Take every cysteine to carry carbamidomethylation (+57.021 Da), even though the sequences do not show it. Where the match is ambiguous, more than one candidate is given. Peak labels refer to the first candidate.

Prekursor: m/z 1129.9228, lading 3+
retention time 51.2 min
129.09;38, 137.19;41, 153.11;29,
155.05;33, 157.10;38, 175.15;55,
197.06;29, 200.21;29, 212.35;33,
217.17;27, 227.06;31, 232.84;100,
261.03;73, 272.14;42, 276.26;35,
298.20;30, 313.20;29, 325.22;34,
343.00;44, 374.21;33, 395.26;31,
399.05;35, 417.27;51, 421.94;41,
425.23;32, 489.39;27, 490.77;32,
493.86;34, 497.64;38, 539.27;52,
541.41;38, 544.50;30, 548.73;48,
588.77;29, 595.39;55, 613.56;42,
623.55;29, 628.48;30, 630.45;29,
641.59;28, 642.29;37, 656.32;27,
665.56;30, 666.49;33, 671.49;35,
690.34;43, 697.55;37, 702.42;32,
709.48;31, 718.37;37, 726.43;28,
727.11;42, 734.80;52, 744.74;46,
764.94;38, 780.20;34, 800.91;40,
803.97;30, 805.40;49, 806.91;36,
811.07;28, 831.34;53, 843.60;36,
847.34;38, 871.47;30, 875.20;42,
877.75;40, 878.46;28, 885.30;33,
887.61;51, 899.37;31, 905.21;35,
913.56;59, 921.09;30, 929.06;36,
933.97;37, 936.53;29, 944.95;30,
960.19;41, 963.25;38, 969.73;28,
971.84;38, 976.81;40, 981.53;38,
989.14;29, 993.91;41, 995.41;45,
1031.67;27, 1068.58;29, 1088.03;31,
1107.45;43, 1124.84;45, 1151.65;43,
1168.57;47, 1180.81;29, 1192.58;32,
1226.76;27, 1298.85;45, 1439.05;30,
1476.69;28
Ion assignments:
y(2)+: 261.03
y(3)+: 374.21
y(8)+: 887.61
y(12)+: 1298.85
y(15)++: 806.91
b(2)+: 276.26
b(7)+: 878.46
b(18)++: 989.14
Interpretation: FKYPNEVGPGAYDIHSSNIPSVQSIISLLNK
Estimated probability: 90%
Chemical formula: C154H239N39O47
Monoisotopic mass: 3386.7511 Da
Share of listed intensity explained: 9%
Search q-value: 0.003
Protein match: 5-methyltetrahydropteroyltriglutamate--homocysteine methyltransferase (metE, P57142)
Location: 678-708
Precursor neutral mass: 3386.747 Da

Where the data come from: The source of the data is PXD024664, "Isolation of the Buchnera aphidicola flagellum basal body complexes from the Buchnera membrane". This sample is of Buchnera aphidicola str. APS (Acyrthosiphon pisum) origin. Recorded for this sample: strain: APS (symbiont of Acyrthosiphon pisum); material: Buchnera cells isolated from pea aphids; host: Acyrthosiphon pisum line LSR1, 4th instar. Enzyme: trypsin. The instrument used was Orbitrap Fusion. Fragment masses are of low resolution, good to about 0.5 m/z.